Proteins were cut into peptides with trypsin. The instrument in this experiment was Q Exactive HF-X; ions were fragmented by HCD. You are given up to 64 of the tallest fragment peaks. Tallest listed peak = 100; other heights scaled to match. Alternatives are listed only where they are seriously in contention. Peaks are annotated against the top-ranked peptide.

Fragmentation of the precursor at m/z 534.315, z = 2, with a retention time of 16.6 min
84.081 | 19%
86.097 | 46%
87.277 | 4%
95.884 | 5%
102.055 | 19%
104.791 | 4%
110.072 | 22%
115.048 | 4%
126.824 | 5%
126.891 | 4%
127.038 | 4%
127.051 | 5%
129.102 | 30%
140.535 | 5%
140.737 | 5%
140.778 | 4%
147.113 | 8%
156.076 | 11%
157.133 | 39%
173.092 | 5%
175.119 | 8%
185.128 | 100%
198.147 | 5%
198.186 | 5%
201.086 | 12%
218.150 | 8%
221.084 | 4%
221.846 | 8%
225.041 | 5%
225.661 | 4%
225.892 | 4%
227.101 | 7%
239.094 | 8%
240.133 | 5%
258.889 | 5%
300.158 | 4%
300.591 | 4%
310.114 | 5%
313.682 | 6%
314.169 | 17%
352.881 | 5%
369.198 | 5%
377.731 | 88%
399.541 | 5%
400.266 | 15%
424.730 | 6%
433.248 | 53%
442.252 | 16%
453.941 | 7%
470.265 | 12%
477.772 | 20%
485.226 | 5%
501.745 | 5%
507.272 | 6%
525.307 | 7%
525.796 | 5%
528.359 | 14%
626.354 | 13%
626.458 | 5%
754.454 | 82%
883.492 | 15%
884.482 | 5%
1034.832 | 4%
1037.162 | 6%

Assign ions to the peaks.
immonium K-17 (84.08); immonium L/I (86.10); immonium E (102.06); y1-18 (129.10); y1 (147.11); a2 (157.13); int AE-28 (173.09); b2 (185.13); int AE (201.09); int EP (227.10); b3 (314.17); y6(2+) (377.73); y3 (400.27); y7-18(2+) (433.25); y7(2+) (442.25); y8(2+) (477.77); p-18(2+) (525.31); p-17(2+) (525.80); y4 (528.36); y6 (754.45); y7 (883.49)

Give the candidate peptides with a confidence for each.
LAEPEKPRK
Confidence: near certain, 99%

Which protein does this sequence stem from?
E3 ubiquitin-protein ligase makorin-2 (MKRN2, Q9H000), residues 354 to 362.

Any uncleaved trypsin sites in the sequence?
It contains 1, located after R8.